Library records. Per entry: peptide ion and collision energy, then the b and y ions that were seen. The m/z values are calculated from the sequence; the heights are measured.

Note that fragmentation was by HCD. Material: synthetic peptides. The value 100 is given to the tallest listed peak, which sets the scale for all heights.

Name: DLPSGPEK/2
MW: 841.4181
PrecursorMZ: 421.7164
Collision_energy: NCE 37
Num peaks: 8
147.113 27 y1
229.118 10 b2
276.155 10 y2
307.661 35 y6^2
373.208 54 y3
430.230 82 y4
517.262 100 y5
614.314 90 y6

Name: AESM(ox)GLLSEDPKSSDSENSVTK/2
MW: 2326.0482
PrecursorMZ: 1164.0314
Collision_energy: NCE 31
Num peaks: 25
147.113 4 y1
248.160 13 y2
347.229 3 y3
434.261 5 y4
548.304 5 y5
605.260 12 b6
639.812 3 y12^2
718.344 12 b7
764.378 12 y7
805.363 6 y15^2
861.905 8 y16^2
879.405 4 y8
918.447 5 y17^2
946.958 11 y18^2
966.437 5 y9
1020.476 4 y19^2
1049.446 21 b10
1053.469 12 y10
1063.992 13 y20^2
1278.617 100 y12
1393.644 9 y13
1522.687 3 y14
1563.684 4 b15
1609.719 19 y15
1722.803 7 y16

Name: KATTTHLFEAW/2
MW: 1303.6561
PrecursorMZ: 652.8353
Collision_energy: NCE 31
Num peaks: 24
200.139 10 b2
205.097 79 y1
276.134 60 y2
301.187 4 b3
320.674 16 b6^2
377.216 27 b7^2
402.235 2 b4
405.177 7 y3
450.751 27 b8^2
503.282 5 b5
515.272 100 b9^2
550.790 95 b10^2
552.245 5 y4
640.341 27 b6
665.329 2 y5
753.425 34 b7
802.388 7 y6
900.494 19 b8
903.436 4 y7
1004.484 3 y8
1029.536 28 b9
1100.573 30 b10
1105.531 11 y9
1176.568 9 y10

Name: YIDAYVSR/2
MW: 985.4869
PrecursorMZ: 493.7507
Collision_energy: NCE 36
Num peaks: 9
175.119 10 y1
262.151 6 y2
277.155 5 b2
361.219 5 y3
392.182 4 b3
524.283 10 y4
595.320 39 y5
710.347 100 y6
823.431 16 y7

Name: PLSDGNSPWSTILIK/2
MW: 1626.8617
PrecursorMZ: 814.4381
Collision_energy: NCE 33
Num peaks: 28
147.113 57 y1
211.144 100 b2
260.197 53 y2
298.176 45 b3
373.281 48 y3
413.203 48 b4
470.225 11 b5
479.292 8 y8^2
486.365 18 y4
584.267 20 b6
587.413 17 y5
671.299 24 b7
674.445 28 y6
765.912 3 y14^2
768.352 8 b8
860.524 11 y7
954.432 10 b9
957.577 100 y8
1044.609 40 y9
1142.511 14 b11
1158.652 13 y10
1215.673 39 y11
1255.595 15 b12
1330.700 27 y12
1368.679 11 b13
1417.732 87 y13
1481.763 3 b14
1530.816 17 y14